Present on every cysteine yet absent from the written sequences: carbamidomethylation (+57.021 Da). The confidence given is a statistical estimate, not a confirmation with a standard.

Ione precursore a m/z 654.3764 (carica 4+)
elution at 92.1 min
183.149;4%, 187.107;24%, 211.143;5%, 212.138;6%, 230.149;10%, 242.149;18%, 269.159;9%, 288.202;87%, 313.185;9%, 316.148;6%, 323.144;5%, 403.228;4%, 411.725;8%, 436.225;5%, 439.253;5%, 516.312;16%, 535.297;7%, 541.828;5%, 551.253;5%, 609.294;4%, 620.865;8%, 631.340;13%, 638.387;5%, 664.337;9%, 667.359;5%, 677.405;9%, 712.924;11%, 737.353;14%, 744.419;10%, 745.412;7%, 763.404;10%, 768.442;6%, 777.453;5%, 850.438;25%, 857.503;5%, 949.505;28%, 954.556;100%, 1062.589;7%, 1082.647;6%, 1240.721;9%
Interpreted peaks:
183.149  PL-CO internal
187.107  b2
211.143  PL internal
212.138  TK-H2O internal
230.149  TK internal
242.149  QL internal
288.202  y2
313.185  LQA internal
316.148  b3
323.144  GHQ internal
403.228  y3
436.225  GHQL internal
439.253  PLLD internal
516.312  y4
541.828  y9++
609.294  b6
620.865  y11++
631.340  y5
667.359  PLLDLD internal
677.405  y12++
712.924  y13++
737.353  b7
744.419  y6
768.442  y14-NH3++
850.438  b8
857.503  y7
949.505  b9
954.556  y8
1062.589  b10
1082.647  y9
1240.721  y11
Rank 1: SVEVGHQLVLQALGTKPLLDLDLR
ID confidence: very high
PTMs: none | Monoisotopic mass: 2613.4854 Da | Precursor mass error: -3.4 ppm | Intensity explained: 88% | Bond coverage: 18 of 23 | From protein: Nicotinate-nucleotide--dimethylbenzimidazole phosphoribosyltransferase (cobT, A0A0K2GBR3) | Protein positions: 292-315 | Organism: Nitrospira moscoviensis | Neutral mass: 2613.476 Da | Stretches of unproven order: S1-V2, V4-H6, G14-T15, L23-R24

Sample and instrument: Sampled organism(s): Nitrospira moscoviensis. Digest: trypsin. The instrument in this experiment was Q Exactive.